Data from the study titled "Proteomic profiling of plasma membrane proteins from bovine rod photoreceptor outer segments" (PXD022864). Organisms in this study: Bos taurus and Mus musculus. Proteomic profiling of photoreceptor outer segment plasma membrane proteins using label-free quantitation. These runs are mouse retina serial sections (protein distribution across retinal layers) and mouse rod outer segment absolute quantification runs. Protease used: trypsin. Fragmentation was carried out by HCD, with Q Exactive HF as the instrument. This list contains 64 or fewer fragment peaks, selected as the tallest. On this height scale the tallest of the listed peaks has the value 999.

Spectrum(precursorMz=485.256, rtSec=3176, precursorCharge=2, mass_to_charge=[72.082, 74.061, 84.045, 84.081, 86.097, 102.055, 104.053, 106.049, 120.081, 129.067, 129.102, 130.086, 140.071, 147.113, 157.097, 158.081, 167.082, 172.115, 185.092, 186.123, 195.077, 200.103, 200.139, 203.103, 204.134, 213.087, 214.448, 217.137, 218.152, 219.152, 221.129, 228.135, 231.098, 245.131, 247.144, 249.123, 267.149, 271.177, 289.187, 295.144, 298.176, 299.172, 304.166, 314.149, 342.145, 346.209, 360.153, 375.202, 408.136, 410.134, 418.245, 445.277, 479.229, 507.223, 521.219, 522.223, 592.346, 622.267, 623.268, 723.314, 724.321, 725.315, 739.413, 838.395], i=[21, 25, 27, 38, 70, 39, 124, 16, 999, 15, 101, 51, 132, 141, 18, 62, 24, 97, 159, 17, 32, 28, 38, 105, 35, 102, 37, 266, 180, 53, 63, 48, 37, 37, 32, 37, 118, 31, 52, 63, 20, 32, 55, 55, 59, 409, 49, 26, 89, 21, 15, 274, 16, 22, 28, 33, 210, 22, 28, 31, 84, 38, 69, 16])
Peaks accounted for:
- y1, 147.113
- y2, 218.152
- y3, 289.187
- y4, 346.209
- y5, 445.277
- y6, 592.346
- y7, 739.413
- b2, 231.098
- y1-H2O, 129.102
- y1-NH3, 130.086
- y2-H2O, 200.139
- y3-H2O, 271.177
- b2-H2O, 213.087
- b3-H2O, 360.153
- b4-H2O, 507.223
- a1, 102.055
- a2, 203.103
- int GA, 129.067
- int VG, 157.097
- int GAA, 200.103
- int TF-CO, 221.129
- int VGA, 228.135
- int FV, 247.144
- int TF, 249.123
- int FF-CO, 267.149
- int FF, 295.144
- int VGAA, 299.172
- int FVG, 304.166
- int FVGA, 375.202
- immonium V, 72.082
- immonium T, 74.061
- immonium E-H2O, 84.045
- immonium K-NH3, 84.081
- immonium F, 120.081
ID: ETFFVGAAK, probability 99%
Modifications: none | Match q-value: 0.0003 | Source protein: Fas apoptotic inhibitory molecule 1 (Faim, Q9WUD8) | Location: 52-60 | Organism: Mus musculus | Precursor neutral mass: 968.497 Da | Order taken from the database: E1-T2